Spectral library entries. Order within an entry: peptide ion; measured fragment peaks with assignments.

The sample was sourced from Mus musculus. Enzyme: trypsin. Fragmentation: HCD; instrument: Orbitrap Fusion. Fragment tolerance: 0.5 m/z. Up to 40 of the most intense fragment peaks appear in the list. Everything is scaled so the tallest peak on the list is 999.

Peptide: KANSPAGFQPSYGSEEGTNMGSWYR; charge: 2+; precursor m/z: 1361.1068
175.10	133 [y1]
314.15	92 [b3]
330.15	125
338.17	98 [y2]
383.20	101 [b4-H2O]
401.18	222 [b4]
402.18	112
452.24	100
498.14	94 [b5]
500.26	112
569.27	171 [b6]
626.42	93 [b7]
668.34	95 [y5]
685.34	98
755.34	121 [b8-H2O]
773.39	258 [b8]
874.63	107
883.51	140 [b9-H2O]
884.50	133
885.49	120
901.50	512 [b9]
902.52	204 [b9 iso1]
949.65	274
951.48	999
952.45	599
953.50	268
1071.43	172 [y9]
1079.11	197
1080.07	150
1112.30	104 [y20++]
1128.70	163
1161.11	263 [y21++]
1162.23	112
1200.57	136 [y10]
1228.65	99
1329.88	101
1352.48	460 [p-H2O++]
1353.23	575
1363.28	138
1821.68	103
Reliability: firm

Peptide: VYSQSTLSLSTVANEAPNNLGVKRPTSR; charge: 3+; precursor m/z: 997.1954
136.12	233 [imm(Y)]
216.12	90
235.17	372 [a2]
263.11	205 [b2]
460.21	83 [y4]
669.86	118
705.69	134 [y13++]
827.57	117
862.71	263 [y16++]
863.49	105
874.78	102 [b17++ or y25-H2O+++]
893.02	81
912.49	271 [y17++]
949.33	231
962.89	317 [y18++]
991.77	243
1006.38	714 [y19++]
1007.24	333
1063.01	441 [y20++]
1063.79	152
1088.82	83
1097.92	120
1106.45	999 [y21++]
1107.31	674
1108.16	80
1154.55	95
1162.96	472 [y22++]
1163.79	361
1213.49	418 [y23++]
1214.32	359
1239.41	80
1249.32	90
1256.99	627 [y24++]
1257.78	446
1321.03	178 [y25++]
1321.87	100
1356.47	182
1364.63	506 [b26++ or y26++]
1365.42	565
1424.63	81
Reliability: firm